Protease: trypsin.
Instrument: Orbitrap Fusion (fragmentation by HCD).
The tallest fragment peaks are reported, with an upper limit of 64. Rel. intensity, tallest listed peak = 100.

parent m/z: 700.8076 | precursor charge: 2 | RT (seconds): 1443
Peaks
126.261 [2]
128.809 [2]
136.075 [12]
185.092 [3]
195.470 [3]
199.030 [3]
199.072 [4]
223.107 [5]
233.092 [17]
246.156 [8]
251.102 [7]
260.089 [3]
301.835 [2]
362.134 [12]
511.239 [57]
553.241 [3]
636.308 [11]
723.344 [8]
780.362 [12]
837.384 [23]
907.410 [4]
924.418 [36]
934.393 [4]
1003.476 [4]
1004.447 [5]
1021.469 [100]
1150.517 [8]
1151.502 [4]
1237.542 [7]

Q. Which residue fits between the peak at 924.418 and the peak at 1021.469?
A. The distance between the peaks is 97.051, which fits the residue mass of proline (P), 97.053.

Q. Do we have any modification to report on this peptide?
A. Negative.

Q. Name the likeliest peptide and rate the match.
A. YSEPSGGSFNEAR
Confidence: 99%

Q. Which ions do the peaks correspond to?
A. 136.075: imm. Y, 185.092: internal PS, 223.107: a2, 233.092: b2-H2O, 246.156: y2, 251.102: b2, 362.134: b3-H2O, 511.239: y10(2+), 636.308: y5, 723.344: y6, 780.362: y7, 837.384: y8, 924.418: y9, 1004.447: y10-NH3, 1021.469: y10, 1150.517: y11, 1237.542: y12

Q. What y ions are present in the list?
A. y2, y5, y6, y7, y8, y9, y10, y11 and y12.

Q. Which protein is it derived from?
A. Transglutaminase-like superfamily protein (FEAC_01610, A0A0D8FYK6), residues 15 to 27.

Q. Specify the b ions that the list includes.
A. b2.